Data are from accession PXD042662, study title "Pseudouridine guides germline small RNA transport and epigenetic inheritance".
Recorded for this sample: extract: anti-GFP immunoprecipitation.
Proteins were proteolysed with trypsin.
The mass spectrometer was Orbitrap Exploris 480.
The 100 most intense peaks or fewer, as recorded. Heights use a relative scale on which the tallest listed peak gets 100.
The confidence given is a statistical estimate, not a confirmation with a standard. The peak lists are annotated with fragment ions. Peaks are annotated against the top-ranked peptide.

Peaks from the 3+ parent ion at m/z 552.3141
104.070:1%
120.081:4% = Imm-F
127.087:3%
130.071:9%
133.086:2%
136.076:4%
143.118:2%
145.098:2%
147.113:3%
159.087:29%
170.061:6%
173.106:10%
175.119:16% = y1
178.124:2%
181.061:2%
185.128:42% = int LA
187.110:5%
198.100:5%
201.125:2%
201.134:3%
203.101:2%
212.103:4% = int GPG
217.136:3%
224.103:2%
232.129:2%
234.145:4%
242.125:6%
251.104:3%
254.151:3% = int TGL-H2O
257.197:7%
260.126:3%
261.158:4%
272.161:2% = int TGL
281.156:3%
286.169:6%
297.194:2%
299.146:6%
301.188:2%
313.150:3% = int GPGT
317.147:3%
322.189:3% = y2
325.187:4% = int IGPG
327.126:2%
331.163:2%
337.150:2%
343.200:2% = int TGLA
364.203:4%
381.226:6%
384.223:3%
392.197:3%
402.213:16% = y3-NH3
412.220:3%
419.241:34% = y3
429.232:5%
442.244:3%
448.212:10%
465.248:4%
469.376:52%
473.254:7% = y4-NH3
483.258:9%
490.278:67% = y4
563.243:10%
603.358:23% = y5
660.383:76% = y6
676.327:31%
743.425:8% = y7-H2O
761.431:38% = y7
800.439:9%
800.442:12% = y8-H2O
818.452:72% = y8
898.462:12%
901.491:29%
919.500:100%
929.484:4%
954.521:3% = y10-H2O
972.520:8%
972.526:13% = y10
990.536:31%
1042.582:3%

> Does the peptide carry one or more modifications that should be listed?
Yes, the following: oxidation on M5.

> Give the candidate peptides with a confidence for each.
VPIIM(ox)IGPGTGLAPFR
Chance of being right: 0.98
Lower-ranked matches: -